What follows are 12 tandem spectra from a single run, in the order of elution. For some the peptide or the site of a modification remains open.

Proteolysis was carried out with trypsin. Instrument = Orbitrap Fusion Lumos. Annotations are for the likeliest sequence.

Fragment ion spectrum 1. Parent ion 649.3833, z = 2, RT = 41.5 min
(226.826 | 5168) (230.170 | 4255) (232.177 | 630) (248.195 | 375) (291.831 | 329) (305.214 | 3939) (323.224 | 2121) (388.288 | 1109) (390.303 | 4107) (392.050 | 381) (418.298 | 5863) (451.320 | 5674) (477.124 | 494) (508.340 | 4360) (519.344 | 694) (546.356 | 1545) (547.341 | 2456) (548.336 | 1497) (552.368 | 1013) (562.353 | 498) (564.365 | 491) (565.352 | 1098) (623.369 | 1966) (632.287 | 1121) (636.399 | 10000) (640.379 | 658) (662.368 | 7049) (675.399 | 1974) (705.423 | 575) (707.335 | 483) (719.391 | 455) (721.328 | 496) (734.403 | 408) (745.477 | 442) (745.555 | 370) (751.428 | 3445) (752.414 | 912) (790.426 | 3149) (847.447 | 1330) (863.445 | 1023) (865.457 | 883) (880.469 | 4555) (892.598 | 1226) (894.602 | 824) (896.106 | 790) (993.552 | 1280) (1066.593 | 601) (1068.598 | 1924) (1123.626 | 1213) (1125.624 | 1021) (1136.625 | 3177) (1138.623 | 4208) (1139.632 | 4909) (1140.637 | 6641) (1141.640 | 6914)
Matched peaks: y1 +K[TMTpro] at 451.320, y2 +G at 508.340, y3 +D at 623.369, y5 +GA at 751.428, y6 +E at 880.469, b1 +[TMTpro]-I at 418.298, b2 +E at 547.341, b4 +GA at 675.399, b5 +D at 790.426, b6 +G at 847.447, y5-17 at 734.403, y6-17 at 863.445, a1 at 390.303, a2 at 519.344, precursor-18^2 at 640.379, tag ion at 305.214
Candidates:
1) [TMTpro]-IEGADGK[TMTpro], 95%
Calculated mass: 1296.7535 Da
Mass error: -1.1 ppm
Order not fixed by the main ion series: G3-A4

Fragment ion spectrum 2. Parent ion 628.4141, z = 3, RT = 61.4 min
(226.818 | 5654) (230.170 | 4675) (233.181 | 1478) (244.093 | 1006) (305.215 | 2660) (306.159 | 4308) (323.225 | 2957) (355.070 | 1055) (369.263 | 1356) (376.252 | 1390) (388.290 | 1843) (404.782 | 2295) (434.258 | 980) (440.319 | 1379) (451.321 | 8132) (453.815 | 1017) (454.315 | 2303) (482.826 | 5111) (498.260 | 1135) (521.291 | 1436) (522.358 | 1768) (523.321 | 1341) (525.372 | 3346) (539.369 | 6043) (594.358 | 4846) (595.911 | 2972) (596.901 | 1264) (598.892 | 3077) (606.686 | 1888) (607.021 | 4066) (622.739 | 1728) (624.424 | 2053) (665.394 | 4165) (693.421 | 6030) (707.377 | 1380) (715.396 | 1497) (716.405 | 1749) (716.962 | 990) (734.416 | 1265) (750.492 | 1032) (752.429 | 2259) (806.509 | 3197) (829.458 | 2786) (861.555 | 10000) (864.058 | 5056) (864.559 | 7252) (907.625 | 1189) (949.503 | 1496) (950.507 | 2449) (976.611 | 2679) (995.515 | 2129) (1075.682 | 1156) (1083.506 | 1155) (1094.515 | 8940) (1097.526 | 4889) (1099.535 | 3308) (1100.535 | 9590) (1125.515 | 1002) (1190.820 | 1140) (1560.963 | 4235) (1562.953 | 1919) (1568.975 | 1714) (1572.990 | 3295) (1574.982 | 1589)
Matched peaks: y1 +K[TMTpro] at 451.321, y2 +A at 522.358, y4 +GN at 693.421, y5 +L at 806.509, y7 +GL at 976.611, y8 +V at 1075.682, b1^2 +[TMTpro]-K[TMTpro] at 369.263, b2^2 +A at 404.782, b3 +V at 907.625, b3^2 at 454.315, b4^2 +G at 482.826, b5^2 +L at 539.369, b6 +L at 1190.820, b6^2 at 595.911, b7^2 +G at 624.424, b9^2 +NA at 716.962, precursor-17^3 at 622.739, tag ion at 305.215
Candidates:
1) [TMTpro]-K[TMTpro]AVGLLGNAK[TMTpro], 99%
Calculated mass: 1882.2186 Da
Mass error: +1.0 ppm
Order not fixed by the main ion series: none

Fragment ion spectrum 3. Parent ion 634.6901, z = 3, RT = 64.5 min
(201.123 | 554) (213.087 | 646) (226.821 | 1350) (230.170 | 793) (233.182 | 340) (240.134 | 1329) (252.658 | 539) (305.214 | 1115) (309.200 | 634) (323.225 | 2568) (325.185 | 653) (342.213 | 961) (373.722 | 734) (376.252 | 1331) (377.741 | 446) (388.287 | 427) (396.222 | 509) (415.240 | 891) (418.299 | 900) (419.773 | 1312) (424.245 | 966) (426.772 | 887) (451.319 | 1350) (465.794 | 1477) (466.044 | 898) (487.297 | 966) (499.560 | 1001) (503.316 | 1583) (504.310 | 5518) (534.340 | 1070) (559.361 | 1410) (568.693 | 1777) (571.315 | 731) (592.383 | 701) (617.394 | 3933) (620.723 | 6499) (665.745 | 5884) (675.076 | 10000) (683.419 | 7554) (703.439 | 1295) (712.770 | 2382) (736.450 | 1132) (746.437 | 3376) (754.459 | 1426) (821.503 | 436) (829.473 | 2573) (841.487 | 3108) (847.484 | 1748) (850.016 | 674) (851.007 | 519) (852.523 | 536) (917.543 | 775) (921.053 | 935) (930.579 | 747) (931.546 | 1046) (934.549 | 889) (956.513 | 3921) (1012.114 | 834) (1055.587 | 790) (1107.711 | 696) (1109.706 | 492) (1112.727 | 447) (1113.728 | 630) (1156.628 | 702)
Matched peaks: y4 at 487.297, y6 +PV at 683.419, y6^2 at 342.213, y7 +A at 754.459, y8 +S at 841.487, y9 +D at 956.513, y10 +V at 1055.587, y11 +T at 1156.628, b1 +[TMTpro]-A at 376.252, b2 +Q at 504.310, b3 +L at 617.394, b4 +E at 746.437, b5 +T at 847.484, b5-18 at 829.473, PVQ internal at 325.185, APVQ internal at 396.222, tag ion at 305.214
Candidates:
1) [TMTpro]-AQLETVDSAPVQALR, 99%
Calculated mass: 1901.0543 Da
Mass error: -3.1 ppm
Order not fixed by the main ion series: P10-V11, Q12-R15

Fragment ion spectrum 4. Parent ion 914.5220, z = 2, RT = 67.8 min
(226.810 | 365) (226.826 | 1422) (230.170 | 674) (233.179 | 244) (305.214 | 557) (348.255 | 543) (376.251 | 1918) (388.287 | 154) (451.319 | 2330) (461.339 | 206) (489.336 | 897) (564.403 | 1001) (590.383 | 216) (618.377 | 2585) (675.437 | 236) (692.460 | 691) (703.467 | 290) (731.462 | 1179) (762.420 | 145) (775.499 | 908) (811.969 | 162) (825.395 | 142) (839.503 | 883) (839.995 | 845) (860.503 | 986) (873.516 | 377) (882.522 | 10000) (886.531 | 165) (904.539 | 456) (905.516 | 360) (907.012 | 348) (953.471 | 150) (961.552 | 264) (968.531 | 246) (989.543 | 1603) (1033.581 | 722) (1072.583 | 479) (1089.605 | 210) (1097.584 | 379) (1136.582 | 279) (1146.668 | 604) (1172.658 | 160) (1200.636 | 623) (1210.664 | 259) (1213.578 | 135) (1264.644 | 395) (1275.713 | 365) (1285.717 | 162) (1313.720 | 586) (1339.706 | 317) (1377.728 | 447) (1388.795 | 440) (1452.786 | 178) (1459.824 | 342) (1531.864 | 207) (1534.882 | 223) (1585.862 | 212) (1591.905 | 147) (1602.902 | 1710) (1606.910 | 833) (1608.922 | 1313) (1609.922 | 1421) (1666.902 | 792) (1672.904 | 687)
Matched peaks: y1 +K[TMTpro] at 451.319, y2 +L at 564.403, y3 +Q at 692.460, y4 +M[Oxidation] at 839.503, y5 +E at 968.531, y6 +E at 1097.584, y7 +I at 1210.664, y8 +E at 1339.706, y9 +L at 1452.786, b1 +[TMTpro]-A at 376.251, b2 +L at 489.336, b3 +E at 618.377, b4 +I at 731.462, b5 +E at 860.503, b6 +E at 989.543, b7 +M[Oxidation] at 1136.582, b8 +Q at 1264.644, b9 +L at 1377.728, y3-17 at 675.437, y4-64 at 775.499, y5-64 at 904.539, y6-64 at 1033.581, y7-64 at 1146.668, y8-64 at 1275.713, y9-64 at 1388.795, b7-64 at 1072.583, b8-64 at 1200.636, b9-64 at 1313.720, a1 at 348.255, a2 at 461.339, a3 at 590.383, a4 at 703.467, a6 at 961.552, precursor-64^2 at 882.522, precursor-18^2 at 905.516, tag ion at 305.214
Candidates:
1) [TMTpro]-ALEIEEM[Oxidation]QLK[TMTpro], 99%
Calculated mass: 1827.0309 Da
Mass error: -0.8 ppm
Order not fixed by the main ion series: none

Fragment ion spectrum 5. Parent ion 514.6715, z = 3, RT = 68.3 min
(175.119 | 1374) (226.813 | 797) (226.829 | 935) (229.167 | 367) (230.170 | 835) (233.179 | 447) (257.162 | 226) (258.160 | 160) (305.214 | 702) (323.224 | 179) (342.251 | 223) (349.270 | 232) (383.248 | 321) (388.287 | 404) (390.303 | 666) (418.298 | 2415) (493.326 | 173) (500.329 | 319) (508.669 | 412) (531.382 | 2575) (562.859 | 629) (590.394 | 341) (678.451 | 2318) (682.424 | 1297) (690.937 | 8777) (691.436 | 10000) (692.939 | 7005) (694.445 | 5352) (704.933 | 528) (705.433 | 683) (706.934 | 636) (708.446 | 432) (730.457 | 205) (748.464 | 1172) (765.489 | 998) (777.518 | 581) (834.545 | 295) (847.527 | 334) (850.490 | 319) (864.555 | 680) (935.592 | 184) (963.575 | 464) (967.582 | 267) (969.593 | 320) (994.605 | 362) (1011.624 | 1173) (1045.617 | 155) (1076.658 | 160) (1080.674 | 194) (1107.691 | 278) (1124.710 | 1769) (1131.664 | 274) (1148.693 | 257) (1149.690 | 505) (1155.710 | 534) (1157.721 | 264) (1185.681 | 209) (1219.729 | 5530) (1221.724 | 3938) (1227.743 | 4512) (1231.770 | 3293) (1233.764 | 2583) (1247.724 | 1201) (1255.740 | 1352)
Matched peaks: y1 +R at 175.119, y4 +GTK[TMTpro] at 765.489, y4^2 at 383.248, y5 +V at 864.555, y6 +F at 1011.624, y7 +L at 1124.710, y7^2 at 562.859, b1 +[TMTpro]-I at 418.298, b2 +L at 531.382, b3 +F at 678.451, b4 +V at 777.518, b5 +G at 834.545, b6 +T at 935.592, y2-17 at 590.394, y3-17 at 691.436, y4-17 at 748.464, y5-17 at 847.527, y6-17 at 994.605, y7-17 at 1107.691, a1 at 390.303, precursor-18^3 at 508.669, tag ion at 305.214
Candidates:
1) [TMTpro]-ILFVGTK[TMTpro]R, 99%
Calculated mass: 1540.9950 Da
Mass error: -1.5 ppm
Order not fixed by the main ion series: none

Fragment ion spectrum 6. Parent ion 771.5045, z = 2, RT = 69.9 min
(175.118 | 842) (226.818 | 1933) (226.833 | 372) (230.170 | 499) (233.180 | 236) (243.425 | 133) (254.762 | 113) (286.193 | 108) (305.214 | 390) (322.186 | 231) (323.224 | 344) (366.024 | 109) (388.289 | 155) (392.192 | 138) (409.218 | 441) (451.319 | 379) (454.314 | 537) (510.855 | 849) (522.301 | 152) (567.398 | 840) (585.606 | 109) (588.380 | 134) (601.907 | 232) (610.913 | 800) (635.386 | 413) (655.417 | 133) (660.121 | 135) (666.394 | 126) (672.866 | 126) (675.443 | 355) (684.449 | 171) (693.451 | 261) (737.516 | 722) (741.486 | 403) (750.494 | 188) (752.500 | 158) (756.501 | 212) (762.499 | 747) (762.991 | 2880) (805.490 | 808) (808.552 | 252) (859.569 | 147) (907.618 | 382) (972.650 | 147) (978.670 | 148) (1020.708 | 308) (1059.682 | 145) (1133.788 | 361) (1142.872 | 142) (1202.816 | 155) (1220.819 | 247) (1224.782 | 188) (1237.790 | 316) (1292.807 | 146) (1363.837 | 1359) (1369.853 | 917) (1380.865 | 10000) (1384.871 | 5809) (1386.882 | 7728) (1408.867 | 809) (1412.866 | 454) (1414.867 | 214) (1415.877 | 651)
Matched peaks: y1 +R at 175.118, y2 +F at 322.186, y3 +S at 409.218, y4 +L at 522.301, y5 +L at 635.386, y7 +AV at 805.490, b1 +[TMTpro]-K[TMTpro] at 737.516, b2 +A at 808.552, b3 +V at 907.618, b4 +L at 1020.708, b4^2 at 510.855, b5 +L at 1133.788, b5^2 at 567.398, b6 +S at 1220.819, b6^2 at 610.913, b7^2 +F at 684.449, y3-17 at 392.192, b6-18 at 1202.816, b6-18^2 at 601.907, b7-18^2 at 675.443, precursor-18^2 at 762.499, precursor-17^2 at 762.991, tag ion at 305.214
Candidates:
1) [TMTpro]-K[TMTpro]AVLLSFR, 99%
Calculated mass: 1540.9950 Da
Mass error: -0.4 ppm
Order not fixed by the main ion series: none

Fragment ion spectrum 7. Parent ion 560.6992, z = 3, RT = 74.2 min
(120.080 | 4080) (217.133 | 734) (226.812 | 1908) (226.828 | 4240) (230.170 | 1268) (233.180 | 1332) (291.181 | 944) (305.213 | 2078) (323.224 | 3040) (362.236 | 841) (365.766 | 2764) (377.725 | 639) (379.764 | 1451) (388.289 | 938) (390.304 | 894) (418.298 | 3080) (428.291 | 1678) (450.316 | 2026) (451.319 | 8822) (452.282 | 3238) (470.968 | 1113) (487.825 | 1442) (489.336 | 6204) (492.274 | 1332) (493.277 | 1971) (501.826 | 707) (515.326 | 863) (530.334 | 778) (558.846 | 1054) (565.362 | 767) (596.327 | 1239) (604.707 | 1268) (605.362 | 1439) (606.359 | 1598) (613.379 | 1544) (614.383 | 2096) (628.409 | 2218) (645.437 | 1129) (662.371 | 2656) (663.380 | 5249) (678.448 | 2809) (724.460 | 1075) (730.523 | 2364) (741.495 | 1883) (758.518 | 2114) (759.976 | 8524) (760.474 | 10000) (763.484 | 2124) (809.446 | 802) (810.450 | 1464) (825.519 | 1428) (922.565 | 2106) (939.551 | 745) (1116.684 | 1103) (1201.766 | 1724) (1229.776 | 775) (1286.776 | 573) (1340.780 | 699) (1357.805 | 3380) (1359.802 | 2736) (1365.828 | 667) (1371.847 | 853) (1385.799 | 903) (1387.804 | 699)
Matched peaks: y1 +K[TMTpro] at 451.319, y4 +GGI at 678.448, y5 +F at 825.519, y6 +P at 922.565, b3 +[TMTpro]-RAL at 645.437, b3^2 at 323.224, b4 +I at 758.518, b4^2 at 379.764, b5^2 +P at 428.291, b6^2 +F at 501.826, b7^2 +G at 530.334, b8 +G at 1116.684, b8^2 at 558.846, b9 +I at 1229.776, b2-17 at 515.326, b3-17 at 628.409, b4-17 at 741.495, a4 at 730.523, F immonium at 120.080, tag ion at 305.213
Candidates:
1) [TMTpro]-RALIPFGGIK[TMTpro], 50%
2) [TMTpro]-RAIIPFGGIK[TMTpro], 50%
Leucine and isoleucine cannot be told apart here.

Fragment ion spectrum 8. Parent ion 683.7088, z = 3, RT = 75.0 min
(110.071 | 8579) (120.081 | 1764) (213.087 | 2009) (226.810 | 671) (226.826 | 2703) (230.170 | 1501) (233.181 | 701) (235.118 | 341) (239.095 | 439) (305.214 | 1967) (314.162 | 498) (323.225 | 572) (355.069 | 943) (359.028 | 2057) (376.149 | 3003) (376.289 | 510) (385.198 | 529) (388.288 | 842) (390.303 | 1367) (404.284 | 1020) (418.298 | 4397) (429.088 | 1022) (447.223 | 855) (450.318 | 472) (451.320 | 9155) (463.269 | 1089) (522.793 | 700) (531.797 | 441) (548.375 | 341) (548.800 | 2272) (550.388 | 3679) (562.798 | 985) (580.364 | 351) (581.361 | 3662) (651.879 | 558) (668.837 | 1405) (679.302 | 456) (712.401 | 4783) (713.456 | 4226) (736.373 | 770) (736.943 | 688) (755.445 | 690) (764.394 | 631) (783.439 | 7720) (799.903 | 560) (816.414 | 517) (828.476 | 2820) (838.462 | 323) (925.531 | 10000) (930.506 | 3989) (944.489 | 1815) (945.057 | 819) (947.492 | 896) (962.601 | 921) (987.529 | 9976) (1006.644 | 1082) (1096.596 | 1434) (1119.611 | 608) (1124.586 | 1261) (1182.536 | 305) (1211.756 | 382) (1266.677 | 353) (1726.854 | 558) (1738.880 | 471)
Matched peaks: y1 +K[TMTpro] at 451.320, y2 +V at 550.388, y3 +Y at 713.456, y4 +D at 828.476, y5 +P at 925.531, y5^2 at 463.269, y6^2 +H at 531.797, y7 +G at 1119.611, y8 +F at 1266.677, y11^2 +YMA at 816.414, b1 +[TMTpro]-I at 418.298, b2 +Y at 581.361, b3 +M at 712.401, b4 +A at 783.439, b5 +F at 930.506, b6 +G at 987.529, b7 +H at 1124.586, b7^2 at 562.798, b9^2 +PD at 668.837, b11^2 +YV at 799.903, y6-18^2 at 522.793, a1 at 390.303, a4 at 755.445, a7 at 1096.596, PD internal at 213.087, HP internal at 235.118, PDY internal at 376.149, H immonium at 110.071, F immonium at 120.081, tag ion at 305.214
Candidates:
1) [TMTpro]-IYMAFGHPDYVK[TMTpro], 99%
Calculated mass: 2048.1050 Da
Mass error: -0.2 ppm
Order not fixed by the main ion series: none

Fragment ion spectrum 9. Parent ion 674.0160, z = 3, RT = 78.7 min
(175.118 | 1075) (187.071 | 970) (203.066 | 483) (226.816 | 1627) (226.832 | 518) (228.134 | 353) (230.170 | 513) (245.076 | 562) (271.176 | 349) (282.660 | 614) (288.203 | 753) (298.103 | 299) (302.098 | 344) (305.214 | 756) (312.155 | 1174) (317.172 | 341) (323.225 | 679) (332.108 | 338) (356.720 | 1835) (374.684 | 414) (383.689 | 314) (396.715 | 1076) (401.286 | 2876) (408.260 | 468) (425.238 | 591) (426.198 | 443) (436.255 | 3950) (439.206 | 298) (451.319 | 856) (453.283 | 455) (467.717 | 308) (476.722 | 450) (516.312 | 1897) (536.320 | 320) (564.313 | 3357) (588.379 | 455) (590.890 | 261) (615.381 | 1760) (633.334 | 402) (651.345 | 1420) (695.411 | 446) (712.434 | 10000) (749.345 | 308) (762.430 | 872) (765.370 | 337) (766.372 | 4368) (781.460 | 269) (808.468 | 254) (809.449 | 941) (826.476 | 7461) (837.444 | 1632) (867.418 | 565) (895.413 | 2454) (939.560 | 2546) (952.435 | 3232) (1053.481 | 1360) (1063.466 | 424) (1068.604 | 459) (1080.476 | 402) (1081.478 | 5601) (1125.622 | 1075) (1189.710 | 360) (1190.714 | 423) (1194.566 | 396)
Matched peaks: y1 +R at 175.118, y2 +L at 288.203, y3 +I at 401.286, y4 +D at 516.312, y5 +V at 615.381, y6 +P at 712.434, y6^2 at 356.720, y7 +N at 826.476, y8 +I at 939.560, y9 +E at 1068.604, y10 +G at 1125.622, b1 +[TMTpro]-M at 436.255, b2 +Q at 564.313, b3 +S at 651.345, b4 +D at 766.372, b5 +E at 895.413, b6 +G at 952.435, b7 +E at 1081.478, b8 +I at 1194.566, y2-17 at 271.176, y6-17 at 695.411, y7-18 at 808.468, y7-17 at 809.449, b3-18 at 633.334, b4-17 at 749.345, b7-18 at 1063.466, a1 at 408.260, a2 at 536.320, a5 at 867.418, a7 at 1053.481, EG internal at 187.071, SD internal at 203.066, IN internal at 228.134, DE internal at 245.076, DEG internal at 302.098, PVD internal at 312.155, SDE internal at 332.108, PVDI internal at 425.238, NPVD internal at 426.198, tag ion at 305.214
Candidates:
1) [TMTpro]-MQSDEGEINPVDILR, 99%
Calculated mass: 2019.0267 Da
Mass error: -0.3 ppm
Order not fixed by the main ion series: none

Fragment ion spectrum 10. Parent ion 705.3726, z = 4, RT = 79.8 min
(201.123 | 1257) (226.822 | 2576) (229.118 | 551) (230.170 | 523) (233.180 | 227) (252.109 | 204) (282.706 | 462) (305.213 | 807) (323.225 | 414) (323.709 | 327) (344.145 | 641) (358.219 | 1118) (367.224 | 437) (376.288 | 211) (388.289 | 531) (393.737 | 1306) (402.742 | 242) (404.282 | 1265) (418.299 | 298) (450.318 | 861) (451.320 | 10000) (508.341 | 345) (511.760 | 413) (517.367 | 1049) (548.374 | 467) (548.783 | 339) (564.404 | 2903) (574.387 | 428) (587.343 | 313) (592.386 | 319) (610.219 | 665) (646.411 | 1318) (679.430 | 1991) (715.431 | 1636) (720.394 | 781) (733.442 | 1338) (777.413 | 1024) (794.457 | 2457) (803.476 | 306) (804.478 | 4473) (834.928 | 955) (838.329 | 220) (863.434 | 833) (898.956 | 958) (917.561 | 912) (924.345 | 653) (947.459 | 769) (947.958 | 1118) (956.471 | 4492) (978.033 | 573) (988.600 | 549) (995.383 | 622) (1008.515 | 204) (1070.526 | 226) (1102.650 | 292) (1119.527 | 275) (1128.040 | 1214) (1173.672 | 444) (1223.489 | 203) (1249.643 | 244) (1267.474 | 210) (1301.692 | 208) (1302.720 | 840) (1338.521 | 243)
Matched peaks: y1 +K[TMTpro] at 451.320, y2 +L at 564.404, y2^2 at 282.706, y3 +D at 679.430, y4 +D at 794.457, b1 +[TMTpro]-V at 404.282, b2 +L at 517.367, b3 +E at 646.411, b4 +S at 733.442, b5 +A at 804.478, b6 +I at 917.561, b7 +A at 988.600, b8 +N at 1102.650, b9 +A at 1173.672, b10 +E at 1302.720, b11^2 +H at 720.394, b12^2 +N at 777.413, b13^2 +D at 834.928, b14^2 +G at 863.434, b15^2 +A at 898.956, b16^2 +D at 956.471, b18^2 +ID at 1070.526, b19^2 +D at 1128.040, b4-18 at 715.431, b16-18^2 at 947.459, b16-17^2 at 947.958, b19-17^2 at 1119.527, a1 at 376.288, DI-28 internal at 201.123, DI internal at 229.118, HN internal at 252.109, DID internal at 344.145, tag ion at 305.213
Candidates:
1) [TMTpro]-VLESAIANAEHNDGADIDDLK[TMTpro], 99%
Calculated mass: 2817.4642 Da
Mass error: -1.0 ppm
Order not fixed by the main ion series: none

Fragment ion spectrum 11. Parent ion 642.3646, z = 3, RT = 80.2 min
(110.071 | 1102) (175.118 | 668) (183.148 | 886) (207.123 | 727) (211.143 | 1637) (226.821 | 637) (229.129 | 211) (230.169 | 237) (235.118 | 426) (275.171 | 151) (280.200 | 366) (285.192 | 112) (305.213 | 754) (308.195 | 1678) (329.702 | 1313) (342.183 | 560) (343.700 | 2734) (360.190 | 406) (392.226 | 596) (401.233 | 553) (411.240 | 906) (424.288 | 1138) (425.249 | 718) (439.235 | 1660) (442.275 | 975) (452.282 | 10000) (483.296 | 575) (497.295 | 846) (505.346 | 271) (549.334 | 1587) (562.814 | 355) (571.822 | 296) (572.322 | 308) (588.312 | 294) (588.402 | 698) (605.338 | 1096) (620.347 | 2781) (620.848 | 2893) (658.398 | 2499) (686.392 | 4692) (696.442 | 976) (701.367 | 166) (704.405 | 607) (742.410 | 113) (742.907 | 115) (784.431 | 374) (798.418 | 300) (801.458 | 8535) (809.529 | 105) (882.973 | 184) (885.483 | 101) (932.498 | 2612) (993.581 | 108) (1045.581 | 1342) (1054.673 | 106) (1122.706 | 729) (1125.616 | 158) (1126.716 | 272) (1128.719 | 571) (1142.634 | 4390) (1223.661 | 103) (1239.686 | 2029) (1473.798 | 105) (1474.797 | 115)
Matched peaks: y1 +R at 175.118, y4 +PVA at 442.275, y5 +Y at 605.338, y6 +V at 704.405, y7 +P at 801.458, y7^2 at 401.233, y8 +M at 932.498, y9 +L at 1045.581, y10 +P at 1142.634, y10^2 at 571.822, y11 +P at 1239.686, y11^2 at 620.347, y13 +PH at 1473.798, b1 +[TMTpro]-F at 452.282, b2 +P at 549.334, b3 +H at 686.392, b3^2 at 343.700, b4^2 +P at 392.226, b6 +PL at 993.581, b6^2 at 497.295, b7^2 +M at 562.814, b10^2 +PVY at 742.410, y2-17 at 229.129, y4-17 at 425.249, y5-17 at 588.312, y7-17 at 784.431, y10-17 at 1125.616, a1 at 424.288, a3 at 658.398, PL-28 internal at 183.148, PH-28 internal at 207.123, PL internal at 211.143, PH internal at 235.118, PPL internal at 308.195, PLM internal at 342.183, PVY internal at 360.190, PPLM internal at 439.235, PLMPVY internal at 701.367, H immonium at 110.071, tag ion at 305.213, y10^2 isotope at 572.322, y11^2 isotope at 620.848, b10^2 isotope at 742.907, y13 isotope at 1474.797
Candidates:
1) [TMTpro]-FPHPPLMPVYPVAR, 99%
Calculated mass: 1924.0718 Da
Mass error: +0.1 ppm
Order not fixed by the main ion series: P11-A13

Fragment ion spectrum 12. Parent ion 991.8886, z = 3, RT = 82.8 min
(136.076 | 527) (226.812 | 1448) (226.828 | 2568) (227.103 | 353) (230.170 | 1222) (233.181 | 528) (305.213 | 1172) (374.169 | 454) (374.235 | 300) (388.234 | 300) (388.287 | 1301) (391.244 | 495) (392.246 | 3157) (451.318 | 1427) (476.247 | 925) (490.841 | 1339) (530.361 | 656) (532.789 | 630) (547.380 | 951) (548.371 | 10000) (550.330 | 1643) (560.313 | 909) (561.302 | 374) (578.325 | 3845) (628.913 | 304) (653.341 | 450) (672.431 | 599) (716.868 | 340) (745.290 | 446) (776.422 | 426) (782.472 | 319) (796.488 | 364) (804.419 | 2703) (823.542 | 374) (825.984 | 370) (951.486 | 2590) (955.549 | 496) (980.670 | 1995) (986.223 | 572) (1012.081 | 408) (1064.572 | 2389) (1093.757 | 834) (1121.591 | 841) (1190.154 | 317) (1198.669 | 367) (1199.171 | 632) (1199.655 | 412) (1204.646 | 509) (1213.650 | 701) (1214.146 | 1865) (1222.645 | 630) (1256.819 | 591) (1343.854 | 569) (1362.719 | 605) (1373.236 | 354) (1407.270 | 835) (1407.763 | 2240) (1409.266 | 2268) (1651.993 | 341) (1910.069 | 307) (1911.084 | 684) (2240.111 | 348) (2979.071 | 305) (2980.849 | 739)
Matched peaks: y1 +K[TMTpro] at 451.318, y2 +P at 548.371, y3 +K[TMTpro] at 980.670, y3^2 at 490.841, y4 +I at 1093.757, y4^2 at 547.380, y5 +Y at 1256.819, y5^2 at 628.913, y6 +S at 1343.854, y6^2 at 672.431, y8^2 +GY at 782.472, y9^2 +S at 825.984, y12 +GTT at 1910.069, y12^2 at 955.549, y13^2 +I at 1012.081, y16^2 +PEF at 1198.669, b1 +[TMTpro]-S at 392.246, b2 +W at 578.325, b4 +PE at 804.419, b5 +F at 951.486, b6 +I at 1064.572, b7 +G at 1121.591, b8 +T at 1222.645, b16^2 at 1213.650, y2-18 at 530.361, y16-17^2 at 1190.154, b2-18 at 560.313, a2 at 550.330, a4 at 776.422, PE internal at 227.103, PEF internal at 374.169, SYIK[TMTpro] internal at 796.488, Y immonium at 136.076, tag ion at 305.213, y16^2 isotope at 1199.171, b16^2 isotope at 1214.146, y12 isotope at 1911.084
Candidates:
1) [TMTpro]-SWPEFIGTTSGYSYIK[TMTpro]PK[TMTpro], 99%
Calculated mass: 2972.6469 Da
Mass error: -1.0 ppm
Order not fixed by the main ion series: P3-E4, G11-Y12